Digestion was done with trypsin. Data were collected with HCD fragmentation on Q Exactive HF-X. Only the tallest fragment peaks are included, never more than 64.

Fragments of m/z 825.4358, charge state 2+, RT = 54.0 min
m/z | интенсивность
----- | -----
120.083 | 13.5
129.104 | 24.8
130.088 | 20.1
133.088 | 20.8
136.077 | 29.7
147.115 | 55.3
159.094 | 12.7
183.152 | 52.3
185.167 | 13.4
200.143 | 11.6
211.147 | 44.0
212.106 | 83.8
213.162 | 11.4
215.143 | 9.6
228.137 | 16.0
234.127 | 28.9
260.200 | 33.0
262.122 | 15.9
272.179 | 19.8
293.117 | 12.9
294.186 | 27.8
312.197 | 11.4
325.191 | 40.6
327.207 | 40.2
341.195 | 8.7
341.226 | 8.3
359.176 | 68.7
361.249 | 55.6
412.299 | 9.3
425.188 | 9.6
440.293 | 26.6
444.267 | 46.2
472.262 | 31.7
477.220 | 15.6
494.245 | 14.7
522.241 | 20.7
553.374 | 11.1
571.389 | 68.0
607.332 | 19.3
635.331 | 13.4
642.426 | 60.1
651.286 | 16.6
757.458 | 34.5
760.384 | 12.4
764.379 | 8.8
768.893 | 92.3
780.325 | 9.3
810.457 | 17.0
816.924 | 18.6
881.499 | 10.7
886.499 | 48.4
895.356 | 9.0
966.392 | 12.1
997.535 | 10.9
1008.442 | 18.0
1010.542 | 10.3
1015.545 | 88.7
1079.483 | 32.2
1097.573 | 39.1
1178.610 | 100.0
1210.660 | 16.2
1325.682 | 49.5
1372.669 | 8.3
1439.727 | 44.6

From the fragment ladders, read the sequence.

A neutral mass of 1648.857 Da follows from the precursor at m/z 825.4358 with charge 2+.

The y ions, taken from the C-terminus, build up from water plus a proton (19.018):
y1 147.115: +128.097 = K
y2 260.200: +113.085 = L/I
y3 361.249: +101.049 = T
y5 571.389: +210.140 = maybe L/I + P; order not shown
y6 642.426: +71.037 = A
y7 757.458: +115.032 = D
y8 886.499: +129.041 = E
y9 1015.545: +129.046 = E
y10 1178.610: +163.065 = Y
y11 1325.682: +147.072 = F
y12 1439.727: +114.045 = N
Final y -> MH+: 210.14 = maybe L/I + P; order not shown

b ladder (N-terminus first), start = proton (1.007):
b2 211.147: +210.140 = maybe L/I + P; order not shown
b3 325.191: +114.044 = N
b4 472.262: +147.071 = F
b5 635.331: +163.069 = Y
b6 764.379: +129.048 = E
b8 1008.442: +244.063 = maybe D + E; order not shown
b9 1079.483: +71.041 = A

These singly charged ions give only part of the sequence: {210.140}NFYEEDA{210.140}TLK. L stands for leucine or isoleucine, which have the same mass.

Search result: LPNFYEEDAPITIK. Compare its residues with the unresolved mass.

LP accounts for the 210.140 gap (calc. 210.137).
PI accounts for the 210.140 gap (calc. 210.137).
The peptide's calculated mass is 1648.835 Da.

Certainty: high
Explained peaks: 147.115 y1; 260.200 y2; 361.249 y3; 571.389 y5; 642.426 y6; 757.458 y7; 886.499 y8; 1015.545 y9; 1178.610 y10; 1325.682 y11; 1439.727 y12; 768.893 y13 2+; 211.147 b2; 325.191 b3; 472.262 b4; 635.331 b5; 764.379 b6; 1008.442 b8; 1079.483 b9; 129.104 y1-H2O; 130.088 y1-NH3; 553.374 y5-H2O; 997.535 y9-H2O; 760.384 y13-NH3 2+; 1372.669 b12-H2O; 183.152 a2; 444.267 a4; 607.332 a5; 816.924 p-NH3 2+; 212.106 internal PN; 215.143 internal IT; 234.127 internal NF-CO; 262.122 internal NF; 293.117 internal YE; 294.186 internal PIT-H2O; 312.197 internal PIT; 359.176 internal PNF; 425.188 internal NFY; 522.241 internal PNFY; 651.286 internal PNFYE; 780.325 internal PNFYEE; 120.083 immonium F; 136.077 immonium Y
Looks chimeric with: VINLLSEAGAEVIHGK, charge 2, m/z 825.48; its peaks: 213.162 b2; 327.207 b3; 440.293 b4; 810.457 y8; 881.499 y9; 1010.542 y10; 1097.573 y11; 1210.660 y12